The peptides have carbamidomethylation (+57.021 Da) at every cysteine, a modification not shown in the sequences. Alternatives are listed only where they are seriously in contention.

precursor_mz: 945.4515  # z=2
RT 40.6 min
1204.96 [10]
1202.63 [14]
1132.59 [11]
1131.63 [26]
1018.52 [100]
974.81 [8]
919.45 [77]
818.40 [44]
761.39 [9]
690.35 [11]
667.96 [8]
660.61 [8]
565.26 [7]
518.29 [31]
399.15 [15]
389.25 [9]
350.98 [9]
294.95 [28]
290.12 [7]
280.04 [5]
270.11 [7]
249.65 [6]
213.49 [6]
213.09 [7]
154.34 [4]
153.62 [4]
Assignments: 389.25: y3 +TLR, 518.29: y4 +E, 690.35: y6 +GD, 761.39: y7 +A, 818.40: y8 +G, 919.45: y9 +T, 1018.52: y10 +V, 1202.63: y12 +AI, 290.12: b3 +AMS, 213.09: int. PD, 270.11: int. PDG, 399.15: int. PDGE
Best hit: AMSPDGEAIVTGAGDETLR (almost certain, 99%)
Modified residues: none
Elemental formula: C77H128N22O31S
Explained intensity: 70%
Bonds covered: 9 of 18
Protein's organism: Homo sapiens
Order not shown by the fragments: A1-S3, P4-E7, A8-I9, G14-D15, T17-R19

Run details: In terms of species, the sample is from Homo sapiens. Acquired with HCD fragmentation.